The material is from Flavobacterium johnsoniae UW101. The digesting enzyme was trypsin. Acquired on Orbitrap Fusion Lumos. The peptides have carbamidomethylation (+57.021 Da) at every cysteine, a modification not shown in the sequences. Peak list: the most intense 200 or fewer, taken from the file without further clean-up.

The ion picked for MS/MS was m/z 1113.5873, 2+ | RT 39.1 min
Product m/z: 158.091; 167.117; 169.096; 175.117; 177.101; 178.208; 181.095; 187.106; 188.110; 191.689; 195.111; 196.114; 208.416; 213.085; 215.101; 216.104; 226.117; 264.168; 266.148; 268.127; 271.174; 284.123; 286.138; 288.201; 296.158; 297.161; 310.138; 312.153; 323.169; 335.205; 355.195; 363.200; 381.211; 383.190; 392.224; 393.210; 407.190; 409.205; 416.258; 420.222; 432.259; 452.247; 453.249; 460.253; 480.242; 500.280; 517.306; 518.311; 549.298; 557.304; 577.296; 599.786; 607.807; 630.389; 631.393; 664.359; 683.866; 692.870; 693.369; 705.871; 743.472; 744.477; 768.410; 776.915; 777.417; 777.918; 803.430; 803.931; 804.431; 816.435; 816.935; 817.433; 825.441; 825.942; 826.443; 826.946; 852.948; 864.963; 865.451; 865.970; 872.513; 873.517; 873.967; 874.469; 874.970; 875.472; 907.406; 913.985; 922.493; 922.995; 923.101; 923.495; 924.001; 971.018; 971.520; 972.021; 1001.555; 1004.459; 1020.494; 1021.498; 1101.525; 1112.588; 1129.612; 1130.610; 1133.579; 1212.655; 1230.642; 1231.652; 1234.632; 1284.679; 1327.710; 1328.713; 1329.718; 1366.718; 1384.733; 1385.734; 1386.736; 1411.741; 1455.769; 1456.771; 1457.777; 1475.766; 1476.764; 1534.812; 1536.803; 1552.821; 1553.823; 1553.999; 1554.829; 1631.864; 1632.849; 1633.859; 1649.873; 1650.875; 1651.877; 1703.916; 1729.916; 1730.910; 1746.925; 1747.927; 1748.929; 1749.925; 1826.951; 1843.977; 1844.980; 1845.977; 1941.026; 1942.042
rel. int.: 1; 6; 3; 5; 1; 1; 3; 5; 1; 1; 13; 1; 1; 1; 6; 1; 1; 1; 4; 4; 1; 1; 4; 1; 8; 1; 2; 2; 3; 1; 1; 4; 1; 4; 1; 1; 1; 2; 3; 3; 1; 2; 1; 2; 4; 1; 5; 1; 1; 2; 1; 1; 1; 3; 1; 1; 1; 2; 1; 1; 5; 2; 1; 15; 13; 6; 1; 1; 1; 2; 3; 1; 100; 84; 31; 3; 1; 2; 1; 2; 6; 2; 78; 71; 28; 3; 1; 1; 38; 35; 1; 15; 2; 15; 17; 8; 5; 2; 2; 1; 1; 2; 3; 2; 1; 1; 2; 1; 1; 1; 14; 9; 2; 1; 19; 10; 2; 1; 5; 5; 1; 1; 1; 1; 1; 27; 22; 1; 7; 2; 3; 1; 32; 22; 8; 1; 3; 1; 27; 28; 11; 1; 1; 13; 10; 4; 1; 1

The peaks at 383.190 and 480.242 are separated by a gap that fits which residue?
gap=97.052; residue=proline (P); residue mass=97.053

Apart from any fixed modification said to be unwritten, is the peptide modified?
No.

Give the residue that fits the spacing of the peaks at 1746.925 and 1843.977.
The interval measures 97.052 and matches proline (P), residue mass 97.053.

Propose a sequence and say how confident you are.
DVAPPPPPAGPTQEELLTQIR
Conf.: 99%

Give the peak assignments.
158.09 is y1-NH3 | 167.12 is internal-PP-CO | 169.10 is internal-AP | 175.12 is y1 | 187.11 is a2 | 188.11 is a2 isotope | 195.11 is internal-PP | 196.11 is internal-PP isotope | 215.10 is b2 | 216.10 is b2 isotope | 226.12 is internal-PAG | 266.15 is internal-APP | 268.13 is b3-H2O | 271.17 is y2-NH3 | 286.14 is b3 | 288.20 is y2 | 323.17 is internal-PPAG | 355.20 is a4 | 363.20 is internal-APPP | 383.19 is b4 | 416.26 is y3 | 420.22 is internal-PPPAG | 452.25 is a5 | 453.25 is a5 isotope | 460.25 is internal-PPPPA | 480.24 is b5 | 500.28 is y4-NH3 | 517.31 is y4 | 518.31 is y4 isotope | 549.30 is a6 | 557.30 is internal-PPPPPA | 577.30 is b6 | 630.39 is y5 | 631.39 is y5 isotope | 664.36 is y11++ | 683.87 is y12-H2O++ | 692.87 is y12++ | 693.37 is y12++ isotope | 743.47 is y6 | 744.48 is y6 isotope | 776.92 is y14++ | 777.42 is y14++ isotope | 777.92 is y14++ 2nd isotope | 816.44 is y15-H2O++ | 816.94 is y15-NH3++ | 817.43 is y15-NH3++ isotope | 825.44 is y15++ | 825.94 is y15++ isotope | 826.44 is y15++ 2nd isotope | 826.95 is y15++ 3rd isotope | 864.96 is y16-H2O++ | 865.45 is y16-NH3++ | 872.51 is y7 | 873.52 is y7 isotope | 873.97 is y16++ | 874.47 is y16++ isotope | 874.97 is y16++ 2nd isotope | 875.47 is y16++ 3rd isotope | 913.99 is y17-NH3++ | 922.49 is y17++ | 923.00 is y17++ isotope | 923.50 is y17++ 2nd isotope | 924.00 is y17++ 3rd isotope | 971.02 is y18++ | 971.52 is y18++ isotope | 972.02 is y18++ 2nd isotope | 1001.56 is y8 | 1129.61 is y9 | 1130.61 is y9 isotope | 1212.66 is y10-H2O | 1327.71 is y11 | 1328.71 is y11 isotope | 1329.72 is y11 2nd isotope | 1366.72 is y12-H2O | 1384.73 is y12 | 1385.73 is y12 isotope | 1386.74 is y12 2nd isotope | 1455.77 is y13 | 1456.77 is y13 isotope | 1457.78 is y13 2nd isotope | 1534.81 is y14-H2O | 1552.82 is y14 | 1553.82 is y14 isotope | 1554.83 is y14 2nd isotope | 1631.86 is y15-H2O | 1632.85 is y15-NH3 | 1633.86 is y15-NH3 isotope | 1649.87 is y15 | 1650.88 is y15 isotope | 1651.88 is y15 2nd isotope | 1746.93 is y16 | 1747.93 is y16 isotope | 1748.93 is y16 2nd isotope | 1749.93 is y16 3rd isotope | 1826.95 is y17-NH3 | 1843.98 is y17 | 1844.98 is y17 isotope | 1845.98 is y17 2nd isotope | 1941.03 is y18 | 1942.04 is y18 isotope

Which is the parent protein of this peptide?
Large-conductance mechanosensitive channel (mscL, A5FKC3), residues 100 to 120.

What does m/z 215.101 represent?
Ion b2 is the peak at m/z 215.101: the first 2 residues (DV), charge 1+.

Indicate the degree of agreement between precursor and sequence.
The theoretical value, m/z 1113.5919, yields a relative error of -4.1 ppm.